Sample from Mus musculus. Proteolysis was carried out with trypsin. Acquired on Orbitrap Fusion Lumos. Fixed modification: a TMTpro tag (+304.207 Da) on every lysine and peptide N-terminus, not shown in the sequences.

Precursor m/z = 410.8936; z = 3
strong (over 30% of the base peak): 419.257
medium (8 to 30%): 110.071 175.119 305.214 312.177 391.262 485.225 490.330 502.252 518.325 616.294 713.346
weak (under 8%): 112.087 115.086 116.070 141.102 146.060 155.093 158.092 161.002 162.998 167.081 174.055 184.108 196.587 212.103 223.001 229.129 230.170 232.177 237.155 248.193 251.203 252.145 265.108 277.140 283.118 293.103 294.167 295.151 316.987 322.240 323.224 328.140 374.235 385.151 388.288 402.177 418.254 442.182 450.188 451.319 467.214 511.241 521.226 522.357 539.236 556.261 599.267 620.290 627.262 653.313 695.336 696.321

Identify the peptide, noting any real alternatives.
1. NVPNW[Trp->Kynurenin]HR (0.90)

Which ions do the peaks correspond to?
- imm H, 110.071
- imm R-NH3, 112.087
- y1-NH3, 158.092
- y1, 175.119
- int PN-CO, 184.108
- int PN, 212.103
- y2-H2O, 294.167
- y2-NH3, 295.151
- tag ion, 305.214
- y2, 312.177
- int W[Trp->Kynurenin]H, 328.140
- a1, 391.262
- int PNW[Trp->Kynurenin], 402.177
- b1, 419.257
- int NW[Trp->Kynurenin]H, 442.182
- y3-NH3, 485.225
- a2, 490.330
- y3, 502.252
- b2, 518.325
- int PNW[Trp->Kynurenin]H, 539.236
- y4-NH3, 599.267
- y4, 616.294
- y5-NH3, 696.321
- y5, 713.346

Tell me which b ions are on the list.
b1 and b2.

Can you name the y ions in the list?
y1, y2, y3, y4 and y5.

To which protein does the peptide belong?
GTP-binding nuclear protein Ran (Ran, P62827), residues 100 to 106 (shared; other genes: 1).

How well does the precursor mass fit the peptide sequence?
Error 0.0 ppm vs. calculated m/z 410.8936.